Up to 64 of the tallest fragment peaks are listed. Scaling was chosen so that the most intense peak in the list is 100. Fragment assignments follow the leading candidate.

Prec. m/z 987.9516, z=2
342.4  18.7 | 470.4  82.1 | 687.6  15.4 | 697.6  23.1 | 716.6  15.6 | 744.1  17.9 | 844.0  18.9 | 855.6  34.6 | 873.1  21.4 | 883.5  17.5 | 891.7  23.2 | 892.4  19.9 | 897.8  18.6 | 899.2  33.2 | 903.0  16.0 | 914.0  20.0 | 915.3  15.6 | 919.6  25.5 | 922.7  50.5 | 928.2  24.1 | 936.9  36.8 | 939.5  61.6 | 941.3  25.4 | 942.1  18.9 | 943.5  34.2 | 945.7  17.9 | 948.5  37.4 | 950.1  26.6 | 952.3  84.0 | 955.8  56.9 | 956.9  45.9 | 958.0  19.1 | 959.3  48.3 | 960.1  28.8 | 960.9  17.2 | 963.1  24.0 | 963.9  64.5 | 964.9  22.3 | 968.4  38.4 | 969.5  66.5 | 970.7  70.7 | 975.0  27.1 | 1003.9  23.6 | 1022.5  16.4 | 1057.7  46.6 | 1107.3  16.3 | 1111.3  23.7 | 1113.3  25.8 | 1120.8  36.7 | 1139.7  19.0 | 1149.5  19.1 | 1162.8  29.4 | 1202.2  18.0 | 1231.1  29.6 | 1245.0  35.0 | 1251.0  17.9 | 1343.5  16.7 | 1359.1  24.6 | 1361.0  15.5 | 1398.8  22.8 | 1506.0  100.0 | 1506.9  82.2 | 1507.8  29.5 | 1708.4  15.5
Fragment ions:
m/z 470.4: y4
m/z 855.6: y7
m/z 1120.8: b10
m/z 1359.1: y11
m/z 1506.0: b13
m/z 1506.9: b13 isotope
Putative peptide: SEEAEADLQFQEQPPEK, 60%
Neutral mass: 1973.889 Da

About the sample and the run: The specimen is from Selaginella moellendorffii. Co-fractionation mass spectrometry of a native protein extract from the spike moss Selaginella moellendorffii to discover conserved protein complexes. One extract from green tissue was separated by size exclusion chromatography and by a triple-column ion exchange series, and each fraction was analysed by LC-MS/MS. enzyme=trypsin. The data come from Orbitrap Fusion Lumos. Fragment m/z values are accurate only to about 0.5.